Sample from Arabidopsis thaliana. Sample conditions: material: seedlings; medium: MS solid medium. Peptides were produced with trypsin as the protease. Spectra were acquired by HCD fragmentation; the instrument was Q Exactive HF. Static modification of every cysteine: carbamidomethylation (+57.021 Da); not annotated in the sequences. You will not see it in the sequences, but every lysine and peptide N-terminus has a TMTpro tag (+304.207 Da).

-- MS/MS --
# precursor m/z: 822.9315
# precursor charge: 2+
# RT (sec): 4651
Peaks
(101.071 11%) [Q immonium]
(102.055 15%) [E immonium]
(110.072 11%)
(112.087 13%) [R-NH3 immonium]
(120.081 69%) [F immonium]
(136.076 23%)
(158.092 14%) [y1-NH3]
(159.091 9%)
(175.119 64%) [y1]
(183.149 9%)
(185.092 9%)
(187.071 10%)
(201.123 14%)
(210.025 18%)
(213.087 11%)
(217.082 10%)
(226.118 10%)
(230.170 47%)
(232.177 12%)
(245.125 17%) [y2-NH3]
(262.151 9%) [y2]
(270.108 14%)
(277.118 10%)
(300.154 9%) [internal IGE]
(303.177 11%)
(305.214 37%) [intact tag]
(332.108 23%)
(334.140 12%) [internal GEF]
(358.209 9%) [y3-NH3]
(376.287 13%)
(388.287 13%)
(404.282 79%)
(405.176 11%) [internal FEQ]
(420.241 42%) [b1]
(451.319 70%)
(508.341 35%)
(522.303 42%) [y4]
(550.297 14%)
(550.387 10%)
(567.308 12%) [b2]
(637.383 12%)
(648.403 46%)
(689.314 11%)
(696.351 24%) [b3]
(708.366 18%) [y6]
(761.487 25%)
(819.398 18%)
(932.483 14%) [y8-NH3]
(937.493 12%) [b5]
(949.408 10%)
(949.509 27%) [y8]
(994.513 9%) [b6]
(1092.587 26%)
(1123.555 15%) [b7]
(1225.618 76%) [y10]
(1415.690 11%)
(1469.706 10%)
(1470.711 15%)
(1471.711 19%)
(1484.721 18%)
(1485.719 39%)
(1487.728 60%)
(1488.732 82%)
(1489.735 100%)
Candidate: DFEQIGEFLSR [very strong]
Mods: only the fixed ones
Molecular formula: C68[13C]7H114N16[15N]2O23
Matched intensity: 37%
Cleavages seen: 8 of 10
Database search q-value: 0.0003